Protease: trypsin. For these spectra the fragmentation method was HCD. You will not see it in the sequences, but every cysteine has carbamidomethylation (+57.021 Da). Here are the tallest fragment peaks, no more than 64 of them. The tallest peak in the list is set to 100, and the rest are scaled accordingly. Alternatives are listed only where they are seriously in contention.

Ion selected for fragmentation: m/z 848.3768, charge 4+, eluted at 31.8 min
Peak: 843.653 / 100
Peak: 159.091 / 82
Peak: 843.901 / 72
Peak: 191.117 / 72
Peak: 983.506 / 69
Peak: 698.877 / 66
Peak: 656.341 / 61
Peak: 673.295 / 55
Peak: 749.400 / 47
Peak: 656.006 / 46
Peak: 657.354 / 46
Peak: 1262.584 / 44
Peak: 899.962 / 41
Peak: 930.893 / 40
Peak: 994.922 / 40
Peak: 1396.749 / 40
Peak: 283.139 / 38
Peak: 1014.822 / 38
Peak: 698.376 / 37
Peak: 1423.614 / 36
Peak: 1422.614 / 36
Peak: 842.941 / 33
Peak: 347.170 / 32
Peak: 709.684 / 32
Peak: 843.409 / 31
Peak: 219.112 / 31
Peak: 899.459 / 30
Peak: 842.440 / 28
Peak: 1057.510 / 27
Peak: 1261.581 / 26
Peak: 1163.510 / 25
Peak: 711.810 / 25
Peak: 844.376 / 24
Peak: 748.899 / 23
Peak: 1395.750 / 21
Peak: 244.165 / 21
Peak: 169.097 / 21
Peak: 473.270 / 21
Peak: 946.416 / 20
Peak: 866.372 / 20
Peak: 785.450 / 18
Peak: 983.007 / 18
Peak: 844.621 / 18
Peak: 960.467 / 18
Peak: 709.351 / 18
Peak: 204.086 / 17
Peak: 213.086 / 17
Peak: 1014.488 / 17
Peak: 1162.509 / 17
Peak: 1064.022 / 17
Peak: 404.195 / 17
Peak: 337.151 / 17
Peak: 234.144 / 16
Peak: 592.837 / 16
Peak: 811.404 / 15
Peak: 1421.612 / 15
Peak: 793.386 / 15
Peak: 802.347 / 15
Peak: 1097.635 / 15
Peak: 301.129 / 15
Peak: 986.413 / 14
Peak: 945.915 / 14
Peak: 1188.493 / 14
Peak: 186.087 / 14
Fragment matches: 244.165 is y2 +PK | 404.195 is y3 +C | 673.295 is y6 +PGD | 337.151 is y6++ | 866.372 is y16++ | 930.893 is y17++ +E | 994.922 is y18++ +Q | 1188.493 is y21++ +NSW | 811.404 is b10 | 986.413 is y18-NH3++ | 793.386 is b10-H2O | 159.091 is W immonium
Best hit: GGGQAANALAFGNSWQEETRPGCGATEPGDCPK (prob. 90%)
Share of listed intensity explained: 18%
Cleavages seen: 8 of 32
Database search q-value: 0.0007
Precursor neutral mass: 3389.478 Da
Probably mixed in: AFQYVETHGEVCPANWTPDSPTIKPSPAASK [z=4] - 219.112 is b2 | 234.144 is y2 | 347.170 is b3 | 473.270 is y5 | 657.354 is y7 | 785.450 is y8 | 1162.509 is b10 | 1261.581 is b11 | 1395.750 is y14 | 1421.612 is b12